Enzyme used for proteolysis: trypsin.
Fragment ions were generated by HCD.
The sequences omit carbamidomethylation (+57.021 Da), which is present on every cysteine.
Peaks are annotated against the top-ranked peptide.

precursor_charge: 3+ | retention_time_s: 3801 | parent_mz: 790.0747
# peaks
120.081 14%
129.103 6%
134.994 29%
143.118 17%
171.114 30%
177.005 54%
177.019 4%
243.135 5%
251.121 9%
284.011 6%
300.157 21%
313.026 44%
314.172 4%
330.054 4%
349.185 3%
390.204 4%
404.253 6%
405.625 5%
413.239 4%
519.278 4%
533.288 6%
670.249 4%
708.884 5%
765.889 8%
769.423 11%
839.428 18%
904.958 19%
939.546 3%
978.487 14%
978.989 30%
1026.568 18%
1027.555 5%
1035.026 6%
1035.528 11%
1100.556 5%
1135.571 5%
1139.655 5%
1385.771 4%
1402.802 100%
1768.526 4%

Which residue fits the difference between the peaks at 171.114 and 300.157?
The step is 129.043; glutamate (E) has residue mass 129.043 and matches it.

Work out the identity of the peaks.
404.253 y3
519.278 y4
769.423 y6
1026.568 y9
1139.655 y10
765.889 y13²⁺
839.428 y14²⁺
904.958 y15²⁺
978.487 y16²⁺
1035.026 y17²⁺
171.114 b2
300.157 b3
413.239 b4
129.103 y1-H2O
143.118 a2
314.172 AEL internal
390.204 ELF internal
120.081 F immonium
978.989 y16²⁺ M+1
1035.528 y17²⁺ M+1

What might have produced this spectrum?
VAELFMFDFEISGIHLDKEK
ID confidence: firm, 99%

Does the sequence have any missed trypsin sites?
1 in total, after K18.

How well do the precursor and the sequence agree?
Calc. m/z 790.0680, error +8.5 ppm.